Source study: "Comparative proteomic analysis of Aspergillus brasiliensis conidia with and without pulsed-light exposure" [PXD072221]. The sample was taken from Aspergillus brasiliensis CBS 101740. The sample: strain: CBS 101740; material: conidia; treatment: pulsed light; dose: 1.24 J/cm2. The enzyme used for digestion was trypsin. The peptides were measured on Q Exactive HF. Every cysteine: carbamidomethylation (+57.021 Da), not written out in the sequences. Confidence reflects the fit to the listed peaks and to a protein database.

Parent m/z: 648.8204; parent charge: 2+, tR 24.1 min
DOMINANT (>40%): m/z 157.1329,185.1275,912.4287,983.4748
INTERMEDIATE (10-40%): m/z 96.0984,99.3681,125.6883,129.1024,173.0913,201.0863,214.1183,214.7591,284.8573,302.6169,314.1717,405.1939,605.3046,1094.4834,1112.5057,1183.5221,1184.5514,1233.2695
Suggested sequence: IAEAGSYTVEEK
Reliability: 90%
PTMs: none; Chemical formula: C56H89N13O22; Theoretical neutral mass: 1295.6245 Da; Explained intensity: 67%; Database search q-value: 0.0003; Source protein: V-type proton ATPase catalytic subunit A (ASPBRDRAFT_116868, A0A1L9UVR8); Species: Aspergillus brasiliensis
Identified fragments: 185.1275: b2 | 157.1329: a2 | 912.4287: y8 | 983.4748: y9 | 1112.5057: y10 | 201.0863: AE internal | 1094.4834: y10-H2O | 314.1717: b3 | 605.3046: y5 | 405.1939: y3 | 173.0913: AE-CO internal | 129.1024: y1-H2O